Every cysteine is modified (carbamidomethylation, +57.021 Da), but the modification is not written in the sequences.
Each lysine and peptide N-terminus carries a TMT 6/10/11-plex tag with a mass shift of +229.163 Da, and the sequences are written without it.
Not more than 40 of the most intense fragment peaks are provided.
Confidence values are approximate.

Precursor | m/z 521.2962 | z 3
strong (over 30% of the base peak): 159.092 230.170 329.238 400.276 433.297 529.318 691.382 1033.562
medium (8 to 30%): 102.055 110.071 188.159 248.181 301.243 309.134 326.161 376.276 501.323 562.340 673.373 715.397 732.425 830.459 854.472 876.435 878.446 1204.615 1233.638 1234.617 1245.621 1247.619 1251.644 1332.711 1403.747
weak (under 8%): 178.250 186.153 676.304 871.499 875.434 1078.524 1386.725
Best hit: VAEWREEGK
Certainty: very high, 99%
Mods: only the fixed ones; Monoisotopic mass: 1560.8666 Da; Intensity explained: 68%; Source protein: RuvB-like 2 (RUVBL2, Q9Y230); Protein's organism: Homo sapiens; Residues the ladder does not order: none
Ion assignments:
- 230.170: tag ion
- 529.318: b3
- 159.092: imm W
- 1033.562: y6
- 433.297: y2
- 400.276: b2
- 329.238: b1
- 691.382: y4
- 562.340: y3
- 301.243: a1
- 501.323: a3
- 376.276: y1
- 830.459: y5-17
- 1233.638: y8
- 854.472: b5-17
- 673.373: y4-18
- 102.055: imm E
- 715.397: b4
- 871.499: b5

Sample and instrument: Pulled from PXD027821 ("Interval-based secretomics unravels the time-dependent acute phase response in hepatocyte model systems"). Organism(s): Homo sapiens. Sample conditions: material: secretome (cell culture supernatant). Cleaved with trypsin. Analysis was carried out on Q Exactive.